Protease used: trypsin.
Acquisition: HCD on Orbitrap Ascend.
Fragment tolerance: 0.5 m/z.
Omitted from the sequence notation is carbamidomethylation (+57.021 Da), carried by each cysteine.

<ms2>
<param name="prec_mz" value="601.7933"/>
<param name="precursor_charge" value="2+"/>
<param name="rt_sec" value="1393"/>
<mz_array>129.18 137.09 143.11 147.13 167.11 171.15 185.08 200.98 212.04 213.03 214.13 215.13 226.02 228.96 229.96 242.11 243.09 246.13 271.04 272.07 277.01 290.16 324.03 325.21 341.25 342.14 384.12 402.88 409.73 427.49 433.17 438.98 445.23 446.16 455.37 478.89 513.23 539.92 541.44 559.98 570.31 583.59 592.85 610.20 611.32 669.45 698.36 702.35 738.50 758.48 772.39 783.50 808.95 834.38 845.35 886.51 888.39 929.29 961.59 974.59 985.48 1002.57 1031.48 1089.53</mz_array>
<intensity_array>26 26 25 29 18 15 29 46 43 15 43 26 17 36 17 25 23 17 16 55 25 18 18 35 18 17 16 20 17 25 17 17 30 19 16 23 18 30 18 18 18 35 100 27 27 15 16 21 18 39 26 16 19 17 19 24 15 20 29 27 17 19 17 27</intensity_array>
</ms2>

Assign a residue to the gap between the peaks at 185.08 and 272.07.
The gap equals 86.99 and corresponds to serine (S), which has a residue mass of 87.03.

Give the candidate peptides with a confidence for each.
R[+10.0083]YDFQNPSR[+10.0083] (98%)

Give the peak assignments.
185.08 = y1, 272.07 = y2, 242.11 = y4^2+, 758.48 = y6, 445.23 = b3, 834.38 = b6, 167.11 = y1-18, 702.35 = b5-18, 592.85 = p-18^2+

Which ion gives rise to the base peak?
You are looking at p-18^2+ at m/z 592.85, which corresponds to the whole peptide after loss of water.

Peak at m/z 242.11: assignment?
What appears at m/z 242.11 is y4^2+, namely the last 4 residues (NPSR), charge 2+.

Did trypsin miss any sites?
No missed sites.